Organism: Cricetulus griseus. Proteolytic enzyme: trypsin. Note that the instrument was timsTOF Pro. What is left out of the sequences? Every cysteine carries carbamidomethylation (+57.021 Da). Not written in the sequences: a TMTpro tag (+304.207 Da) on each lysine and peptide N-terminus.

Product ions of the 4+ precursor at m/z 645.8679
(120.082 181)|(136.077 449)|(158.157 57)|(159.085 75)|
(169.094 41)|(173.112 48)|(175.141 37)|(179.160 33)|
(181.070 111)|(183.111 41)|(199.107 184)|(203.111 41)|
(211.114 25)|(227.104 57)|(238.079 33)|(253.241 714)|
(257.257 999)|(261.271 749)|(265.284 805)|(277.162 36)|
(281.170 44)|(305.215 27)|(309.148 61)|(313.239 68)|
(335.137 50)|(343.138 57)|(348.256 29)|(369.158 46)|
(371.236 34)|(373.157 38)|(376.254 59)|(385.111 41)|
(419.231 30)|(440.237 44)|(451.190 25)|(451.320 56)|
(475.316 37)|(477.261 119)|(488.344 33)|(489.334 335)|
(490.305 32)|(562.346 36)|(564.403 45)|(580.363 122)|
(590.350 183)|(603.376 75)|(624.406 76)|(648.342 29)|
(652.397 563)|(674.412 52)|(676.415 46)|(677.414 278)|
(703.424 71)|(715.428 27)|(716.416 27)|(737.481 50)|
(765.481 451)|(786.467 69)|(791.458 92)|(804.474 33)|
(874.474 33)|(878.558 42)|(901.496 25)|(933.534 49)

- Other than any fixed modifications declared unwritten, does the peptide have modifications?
  None to report.

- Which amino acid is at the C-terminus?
  K (lysine).

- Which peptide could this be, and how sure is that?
  * ALYLIATNGTPELQNPEK (0.99)

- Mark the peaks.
  y1	451.320
y2	580.363
y3	677.414
y4	791.458
b1	376.254
b2	489.334
b3	652.397
b4	765.481
b5	878.558
y2-H2O	562.346
y5-H2O	901.496
a1	348.256
a3	624.406
imm(Y)	136.077
intact tag	305.215

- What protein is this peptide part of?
  Serine/threonine-protein kinase PAK 1 (I79_019448, G3I7F9), residues 131 to 148; it is shared, with other genes numbering 4.

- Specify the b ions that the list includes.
  b1, b2, b3, b4 and b5.

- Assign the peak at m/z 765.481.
  mz=765.481; ion=b4; description=the first 4 residues (ALYL), charge 1+

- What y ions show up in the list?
  y1, y2, y3 and y4.